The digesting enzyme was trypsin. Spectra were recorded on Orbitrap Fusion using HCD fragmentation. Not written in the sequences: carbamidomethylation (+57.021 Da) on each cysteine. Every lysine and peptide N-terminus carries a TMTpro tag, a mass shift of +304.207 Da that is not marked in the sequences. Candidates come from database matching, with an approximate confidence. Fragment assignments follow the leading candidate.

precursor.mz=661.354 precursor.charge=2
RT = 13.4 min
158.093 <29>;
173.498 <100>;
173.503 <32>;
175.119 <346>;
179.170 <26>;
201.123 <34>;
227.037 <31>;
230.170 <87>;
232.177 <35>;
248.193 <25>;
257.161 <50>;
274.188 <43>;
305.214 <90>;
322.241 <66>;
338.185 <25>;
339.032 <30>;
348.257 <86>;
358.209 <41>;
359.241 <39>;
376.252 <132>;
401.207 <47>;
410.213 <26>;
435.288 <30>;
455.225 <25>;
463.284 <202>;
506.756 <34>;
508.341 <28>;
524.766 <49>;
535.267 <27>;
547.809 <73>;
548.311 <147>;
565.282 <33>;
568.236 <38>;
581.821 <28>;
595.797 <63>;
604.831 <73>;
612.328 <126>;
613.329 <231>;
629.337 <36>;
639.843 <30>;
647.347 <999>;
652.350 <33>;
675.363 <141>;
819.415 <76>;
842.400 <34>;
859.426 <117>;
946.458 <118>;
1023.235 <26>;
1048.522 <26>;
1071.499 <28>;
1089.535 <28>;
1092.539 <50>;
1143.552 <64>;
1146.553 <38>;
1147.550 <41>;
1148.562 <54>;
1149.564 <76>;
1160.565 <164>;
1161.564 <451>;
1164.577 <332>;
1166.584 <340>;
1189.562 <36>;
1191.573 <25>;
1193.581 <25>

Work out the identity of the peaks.
158.093 → y1-NH3+
175.119 → y1+
201.123 → int. TV
257.161 → y2-NH3+
274.188 → y2+
305.214 → whole tag
348.257 → a1+
358.209 → y3-NH3+
376.252 → b1+
435.288 → a2+
463.284 → b2+
629.337 → y6-H2O+
647.347 → y6+
652.350 → parent-H2O++
675.363 → b4+
819.415 → b6+
842.400 → y8-NH3+
859.426 → y8+
946.458 → y9+
1048.522 → b8+

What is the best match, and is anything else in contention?
1. ASPDGSQTVR: 0.99

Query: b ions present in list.
b1, b2, b4, b6 and b8.

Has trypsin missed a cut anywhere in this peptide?
Zero missed sites.